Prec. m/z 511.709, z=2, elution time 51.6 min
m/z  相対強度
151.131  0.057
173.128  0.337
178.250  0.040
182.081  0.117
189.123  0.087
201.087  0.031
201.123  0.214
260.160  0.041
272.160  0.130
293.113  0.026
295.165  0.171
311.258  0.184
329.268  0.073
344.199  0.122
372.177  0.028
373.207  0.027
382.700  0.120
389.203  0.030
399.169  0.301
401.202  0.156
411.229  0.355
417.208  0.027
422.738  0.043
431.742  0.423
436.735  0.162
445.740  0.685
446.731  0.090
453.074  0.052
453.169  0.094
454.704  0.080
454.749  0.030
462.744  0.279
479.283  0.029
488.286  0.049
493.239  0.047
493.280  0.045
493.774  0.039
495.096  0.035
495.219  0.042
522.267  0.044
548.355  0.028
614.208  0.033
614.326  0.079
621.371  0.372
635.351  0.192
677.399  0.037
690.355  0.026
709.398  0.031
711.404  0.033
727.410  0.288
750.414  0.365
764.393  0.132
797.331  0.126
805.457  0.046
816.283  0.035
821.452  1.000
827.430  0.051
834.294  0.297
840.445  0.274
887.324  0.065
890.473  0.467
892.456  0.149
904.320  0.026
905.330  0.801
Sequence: YGYDDGYAV [fairly confident, 90%]
Formula: C47H59N9O17; Matched intensity: 13%; Cleavages seen: 3 of 8; Protein match: Heterogeneous nuclear ribonucleoprotein R (HNRNPR, O43390); Neutral mass: 1021.403 Da
Peak identities: 189.123 is y2; 614.208 is b5; 816.283 is b7-18; 834.294 is b7; 887.324 is b8-18; 905.330 is b8
Likely also present: SLAEGRLYL [z=2] - 201.123 is b2; 272.160 is b3; 295.165 is y2; 401.202 is b4; 614.326 is b6; 621.371 is y5; 727.410 is b7; 750.414 is y6; 821.452 is y7; 890.473 is b8

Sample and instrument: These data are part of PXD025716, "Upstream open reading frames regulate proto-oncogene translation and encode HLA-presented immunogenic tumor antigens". The material is from Homo sapiens. Recorded for this sample: material: CD34-enriched hematopoietic progenitor cells from mobilized blood; clinical group: benign (no hematological malignancy); extract: HLA class I peptides (W6/32 immunoaffinity); method: nano-LC-MS/MS, Orbitrap Fusion Lumos, CID, positive. The peptides went into the measurement without being digested by a protease. The method of fragmentation was CID.